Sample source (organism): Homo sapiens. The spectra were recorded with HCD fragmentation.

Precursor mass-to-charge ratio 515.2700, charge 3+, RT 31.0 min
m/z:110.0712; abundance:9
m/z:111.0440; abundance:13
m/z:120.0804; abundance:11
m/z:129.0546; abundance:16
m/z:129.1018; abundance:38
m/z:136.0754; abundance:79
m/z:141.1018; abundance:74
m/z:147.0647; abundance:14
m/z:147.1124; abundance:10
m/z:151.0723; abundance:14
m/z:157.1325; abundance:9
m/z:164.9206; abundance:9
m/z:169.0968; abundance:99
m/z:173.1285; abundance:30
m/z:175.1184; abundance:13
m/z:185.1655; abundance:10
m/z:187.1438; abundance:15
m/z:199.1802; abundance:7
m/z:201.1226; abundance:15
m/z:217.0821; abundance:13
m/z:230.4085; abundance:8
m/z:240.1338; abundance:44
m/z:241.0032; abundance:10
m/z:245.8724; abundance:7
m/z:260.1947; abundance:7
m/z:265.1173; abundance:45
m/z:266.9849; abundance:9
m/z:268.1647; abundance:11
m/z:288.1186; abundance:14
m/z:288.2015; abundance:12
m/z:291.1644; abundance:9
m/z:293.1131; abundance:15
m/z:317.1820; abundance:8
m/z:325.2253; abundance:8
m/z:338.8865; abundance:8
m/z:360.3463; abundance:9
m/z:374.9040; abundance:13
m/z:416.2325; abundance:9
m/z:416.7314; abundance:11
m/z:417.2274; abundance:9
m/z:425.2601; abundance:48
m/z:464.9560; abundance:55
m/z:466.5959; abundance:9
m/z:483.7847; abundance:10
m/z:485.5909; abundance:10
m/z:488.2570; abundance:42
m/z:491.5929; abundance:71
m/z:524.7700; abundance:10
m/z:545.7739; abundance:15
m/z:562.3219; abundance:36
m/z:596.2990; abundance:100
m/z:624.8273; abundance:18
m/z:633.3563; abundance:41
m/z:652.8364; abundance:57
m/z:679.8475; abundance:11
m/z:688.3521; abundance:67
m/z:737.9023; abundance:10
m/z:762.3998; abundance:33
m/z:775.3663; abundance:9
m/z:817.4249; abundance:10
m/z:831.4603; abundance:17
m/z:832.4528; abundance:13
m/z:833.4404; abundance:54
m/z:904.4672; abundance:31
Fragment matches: [(596.2990, "y11²⁺"), (169.0968, "b2"), (141.1018, "a2"), (491.5929, "y14³⁺"), (688.3521, "y13²⁺"), (652.8364, "y12²⁺"), (833.4404, "y7"), (425.2601, "y3"), (240.1338, "b3"), (488.2570, "y9²⁺"), (633.3563, "y5"), (562.3219, "y4"), (762.3998, "y6"), (904.4672, "y8"), (545.7739, "y10²⁺"), (288.1186, "int. TDA"), (175.1184, "y1"), (217.0821, "int. TD"), (288.2015, "y2"), (679.8475, "y13-NH3²⁺"), (110.0712, "Imm-H"), (417.2274, "y7²⁺"), (317.1820, "y5²⁺")]
Candidates:
  APALTDAAAEAHHIR 0.99
Calculated mass: 1542.7903 Da | Error: -1.4 ppm | Bonds covered: 14 of 14 | From protein: KAT8 regulatory NSL complex subunit 1 (KANSL1, Q7Z3B3) | Neutral mass: 1542.788 Da